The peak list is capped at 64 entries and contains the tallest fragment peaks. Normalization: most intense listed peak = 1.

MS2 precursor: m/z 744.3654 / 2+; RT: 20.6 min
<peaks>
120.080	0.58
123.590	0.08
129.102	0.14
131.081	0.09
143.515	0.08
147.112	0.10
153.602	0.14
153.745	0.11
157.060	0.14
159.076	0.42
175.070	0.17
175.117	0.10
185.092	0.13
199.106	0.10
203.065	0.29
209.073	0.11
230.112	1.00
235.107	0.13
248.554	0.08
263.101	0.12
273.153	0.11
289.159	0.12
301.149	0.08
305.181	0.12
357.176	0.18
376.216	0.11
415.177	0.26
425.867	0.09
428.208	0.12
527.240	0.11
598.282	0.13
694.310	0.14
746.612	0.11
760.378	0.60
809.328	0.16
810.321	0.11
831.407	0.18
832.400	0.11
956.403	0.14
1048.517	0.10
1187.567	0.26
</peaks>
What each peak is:
  147.11 y1 +K
  305.18 y3 +AS
  376.22 y4 +A
  760.38 y8
  831.41 y9 +A
  1187.57 y13
  159.08 b2 +SA
  230.11 b3 +A
  301.15 b4 +A
  129.10 y1-H2O
  131.08 a2
  273.15 a4
  357.18 int. APTS
  428.21 int. PTSAA
  527.24 int. PATDAA
Shortlist:
#1 SAAAPTSAAPATDAASK - confident
Molecular formula: C61H102N18O25 | Precursor error: -6.8 ppm | Backbone bonds with an ion: 8 of 16 | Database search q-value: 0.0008 | Protein: Type 2 DNA topoisomerase 6 subunit B (top6B, A0A0K2GCK6) | Species: Nitrospira moscoviensis | Residues whose order the peaks leave open: S1-A2, P5-A8, P10-D13, A15-S16

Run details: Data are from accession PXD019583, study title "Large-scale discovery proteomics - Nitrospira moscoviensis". Taxonomy: Nitrospira moscoviensis. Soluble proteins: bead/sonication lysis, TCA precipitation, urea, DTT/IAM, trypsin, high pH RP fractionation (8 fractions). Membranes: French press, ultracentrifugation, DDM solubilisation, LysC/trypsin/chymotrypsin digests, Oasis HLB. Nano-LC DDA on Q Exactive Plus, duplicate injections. Conditions of this sample: run type: fraction series; strain: M-1; genome: NZ_CP011801.1; material: cells; medium: NOB mineral salts medium with nitrite; setting: membrane bioreactor, steady state; extract: soluble protein fraction, high pH reversed-phase fractionated; fraction: high pH fraction 1. Protease for the digest: trypsin.